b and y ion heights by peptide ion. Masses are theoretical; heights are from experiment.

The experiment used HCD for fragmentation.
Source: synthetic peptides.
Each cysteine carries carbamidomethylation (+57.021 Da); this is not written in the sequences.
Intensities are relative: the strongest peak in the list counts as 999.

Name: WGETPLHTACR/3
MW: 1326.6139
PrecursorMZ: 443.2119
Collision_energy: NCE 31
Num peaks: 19
168.078 17 y2^2+
175.119 441 y1
244.108 94 b2
254.121 25 y4^2+
322.650 935 y5^2+
335.150 44 y2
373.151 34 b3
379.192 182 y6^2+
406.187 373 y3
427.719 759 y7^2+
474.198 17 b4
478.243 451 y8^2+
507.234 905 y4
542.764 32 y9^2+
571.275 999 y10^2+
577.258 22 b10^2+
644.293 918 y5
757.377 301 y6
854.430 336 y7

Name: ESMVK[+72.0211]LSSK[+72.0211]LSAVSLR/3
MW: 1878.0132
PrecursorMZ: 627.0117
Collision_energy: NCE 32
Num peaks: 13
175.119 391 y1
316.690 111 y6^2+
348.122 99 b3
375.235 76 y3
474.303 380 y4
545.341 432 y5
624.331 39 b10^2+
632.373 999 y6
647.307 56 b5
745.457 309 y7
760.391 54 b6
847.423 22 b7
934.455 58 b8

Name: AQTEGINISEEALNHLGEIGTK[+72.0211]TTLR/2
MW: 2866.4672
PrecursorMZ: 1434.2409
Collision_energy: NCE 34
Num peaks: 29
175.119 407 y1
200.103 134 b2
301.151 83 b3
389.251 103 y3
487.215 81 b5
490.298 171 y4
600.299 88 b6
690.414 96 y5
714.342 143 b7
791.462 106 y6
827.426 112 b8
848.473 541 y15^2+
848.484 541 y7
961.568 398 y8
1090.610 147 y9
1134.595 143 y20^2+
1147.632 999 y10
1219.648 79 y22^2+
1243.580 91 b12
1260.716 503 y11
1334.693 76 y24^2+
1397.775 421 y12
1511.818 456 y13
1607.766 98 b15
1624.902 240 y14
1695.939 221 y15
1720.850 135 b16
1824.981 135 y16
1906.914 65 b18

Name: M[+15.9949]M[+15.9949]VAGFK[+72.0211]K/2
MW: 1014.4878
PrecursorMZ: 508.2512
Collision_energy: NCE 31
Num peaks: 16
147.113 302 y1
295.078 423 b2
311.682 3 y5^2+
347.229 319 y2
394.146 177 b3
434.733 50 y7^2+
435.198 12 b7^2+
465.184 41 b4
494.297 82 y3
522.205 12 b5
551.319 413 y4
622.356 999 y5
669.273 27 b6
721.424 614 y6
868.460 44 y7
869.390 9 b7

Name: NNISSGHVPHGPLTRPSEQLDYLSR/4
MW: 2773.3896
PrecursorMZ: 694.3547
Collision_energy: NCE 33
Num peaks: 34
175.119 76 y1
229.093 313 b2
262.151 8 y2
342.177 59 b3
375.235 8 y3
429.209 7 b4
538.298 99 y4
604.301 8 y10^2+
623.659 26 y16^3+
627.650 18 b18^3+
653.325 20 y5
656.010 26 y17^3+
689.032 14 y18^3+
706.357 36 b14^2+
710.322 8 b7
732.876 12 y12^2+
734.719 9 y19^3+
753.726 21 y20^3+
782.737 67 y21^3+
809.390 20 b8
811.747 236 y22^3+
837.944 102 y14^2+
849.442 92 y23^3+
866.455 214 y15^2+
876.450 19 b17^2+
887.456 10 y24^3+
894.468 22 y7
934.984 59 y16^2+
983.511 999 y17^2+
1005.001 8 b19^2+
1033.045 76 y18^2+
1101.574 8 y19^2+
1173.601 8 y21^2+
1207.595 21 y10

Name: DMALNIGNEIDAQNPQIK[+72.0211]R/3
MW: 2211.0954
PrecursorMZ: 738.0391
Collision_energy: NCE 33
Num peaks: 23
175.119 201 y1
247.075 320 b2
318.112 366 b3
357.219 206 y5^2+
375.235 144 y2
414.240 23 y6^2+
431.196 79 b4
488.319 126 y3
545.239 82 b5
616.378 94 y4
658.323 95 b6
713.430 999 y5
827.473 361 y6
829.387 25 b8
891.461 13 y15^2+
955.532 126 y7
958.430 42 b9
1026.569 115 y8
1071.514 18 b10
1141.596 252 y9
1254.680 77 y10
1383.723 22 y11
1554.787 36 y13

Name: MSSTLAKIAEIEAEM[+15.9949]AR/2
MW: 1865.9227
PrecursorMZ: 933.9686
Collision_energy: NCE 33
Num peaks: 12
175.119 387 y1
393.191 211 y3
522.234 533 y4
593.271 474 y5
722.314 386 y6
781.416 341 y14^2+
835.398 572 y7
964.440 223 y8
1035.478 999 y9
1148.562 448 y10
1347.694 239 y12
1621.781 224 b15

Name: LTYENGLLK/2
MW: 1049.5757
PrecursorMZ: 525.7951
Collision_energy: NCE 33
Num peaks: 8
147.113 339 y1
215.139 347 b2
260.197 96 y2
430.302 108 y4
544.345 354 y5
673.388 399 y6
836.451 999 y7
937.499 494 y8